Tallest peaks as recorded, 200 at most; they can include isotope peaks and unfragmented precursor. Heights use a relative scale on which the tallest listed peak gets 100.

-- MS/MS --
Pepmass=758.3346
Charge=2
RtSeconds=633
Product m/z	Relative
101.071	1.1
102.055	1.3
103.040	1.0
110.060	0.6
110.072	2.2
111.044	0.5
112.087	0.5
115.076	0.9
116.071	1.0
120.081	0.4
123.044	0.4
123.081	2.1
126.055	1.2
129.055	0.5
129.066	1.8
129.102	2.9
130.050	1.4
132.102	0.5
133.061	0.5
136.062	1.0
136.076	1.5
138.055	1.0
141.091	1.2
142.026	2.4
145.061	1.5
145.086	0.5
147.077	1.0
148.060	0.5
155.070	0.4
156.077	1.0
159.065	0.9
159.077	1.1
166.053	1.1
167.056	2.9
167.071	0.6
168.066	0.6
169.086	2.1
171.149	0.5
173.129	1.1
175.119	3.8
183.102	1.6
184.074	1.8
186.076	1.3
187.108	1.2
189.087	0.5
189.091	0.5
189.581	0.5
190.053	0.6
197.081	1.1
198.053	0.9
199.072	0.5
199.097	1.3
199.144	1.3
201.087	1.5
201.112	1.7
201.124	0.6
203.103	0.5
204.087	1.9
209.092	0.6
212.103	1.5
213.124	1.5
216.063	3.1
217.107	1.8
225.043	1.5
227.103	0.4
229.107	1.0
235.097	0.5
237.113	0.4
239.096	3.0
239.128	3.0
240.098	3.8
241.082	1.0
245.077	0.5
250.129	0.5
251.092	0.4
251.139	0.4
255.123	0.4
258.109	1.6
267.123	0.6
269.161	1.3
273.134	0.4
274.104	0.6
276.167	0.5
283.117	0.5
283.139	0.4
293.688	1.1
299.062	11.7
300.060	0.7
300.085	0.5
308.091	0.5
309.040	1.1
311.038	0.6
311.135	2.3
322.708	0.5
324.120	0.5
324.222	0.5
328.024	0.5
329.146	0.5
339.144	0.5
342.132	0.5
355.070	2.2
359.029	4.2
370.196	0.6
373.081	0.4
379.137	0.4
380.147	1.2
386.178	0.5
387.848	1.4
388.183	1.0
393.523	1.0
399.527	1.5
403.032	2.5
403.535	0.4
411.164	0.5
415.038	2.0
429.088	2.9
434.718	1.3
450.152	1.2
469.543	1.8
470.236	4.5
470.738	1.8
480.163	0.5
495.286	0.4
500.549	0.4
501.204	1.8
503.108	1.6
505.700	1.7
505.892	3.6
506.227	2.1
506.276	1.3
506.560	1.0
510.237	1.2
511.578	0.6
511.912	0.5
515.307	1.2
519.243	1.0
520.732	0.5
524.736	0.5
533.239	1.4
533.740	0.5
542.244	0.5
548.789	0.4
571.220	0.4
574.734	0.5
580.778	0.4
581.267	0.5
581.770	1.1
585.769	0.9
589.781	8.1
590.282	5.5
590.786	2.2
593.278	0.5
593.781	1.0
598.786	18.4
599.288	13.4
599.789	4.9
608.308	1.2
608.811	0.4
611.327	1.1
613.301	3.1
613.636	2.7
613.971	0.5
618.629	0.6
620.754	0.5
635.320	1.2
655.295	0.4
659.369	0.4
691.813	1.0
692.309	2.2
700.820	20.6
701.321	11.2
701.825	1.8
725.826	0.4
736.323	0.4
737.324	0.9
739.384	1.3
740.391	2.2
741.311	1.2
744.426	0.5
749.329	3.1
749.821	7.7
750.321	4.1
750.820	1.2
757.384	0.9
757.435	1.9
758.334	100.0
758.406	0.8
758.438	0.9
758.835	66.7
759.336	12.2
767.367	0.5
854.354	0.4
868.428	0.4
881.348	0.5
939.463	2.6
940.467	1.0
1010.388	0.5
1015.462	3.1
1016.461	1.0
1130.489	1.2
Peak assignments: 175.12 y1; 276.17 y2; 506.28 y4; 635.32 y5; 1015.46 y8; 1130.49 y9; 700.82 y11++; 386.18 b3; 501.20 b4; 881.35 b7; 1010.39 b8; 505.70 b8++; 571.22 b9++; 620.75 b10++; 691.81 y11-H2O++; 692.31 y11-NH3++; 749.33 p-H2O++; 749.82 p-NH3++; 758.33 p++; 102.06 immonium E; 110.07 immonium H; 112.09 immonium R-NH3; 701.32 y11++ isotope; 701.83 y11++ 2nd isotope; 750.32 p-NH3++ isotope; 750.82 p-NH3++ 2nd isotope; 758.84 p++ isotope; 759.34 p++ 2nd isotope; 1016.46 y8 isotope
Top hit: DNRDHNEEMVTR
Probability: 0.99
Modified residues: none; Elemental formula: C58H94N22O24S; Calculated mass: 1514.6532 Da; Error: +1.0 ppm; Intensity explained: 51%; Cleavages seen: 8 of 11; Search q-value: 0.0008; Species: Mus musculus; Measured neutral mass: 1514.655 Da; Residues whose order the peaks leave open: N2-R3, H5-E7

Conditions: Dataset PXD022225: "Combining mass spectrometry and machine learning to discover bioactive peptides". Sampled organism(s): Mus musculus. Heat-stabilized tissue extracted with 0.5% acetic acid or 6 M urea, 10 kDa MWCO filtration, C8 StageTips, no reduction/alkylation; nano-LC C18 160 min gradient on Q Exactive/QE HF, top6 HCD DDA. The sample: material: brain; strain: C57BL/KS; genotype: Lepr db/+; health: lean control; time: age 15 weeks. These are peptides measured without any protease digest. Precursor fragmentation: HCD.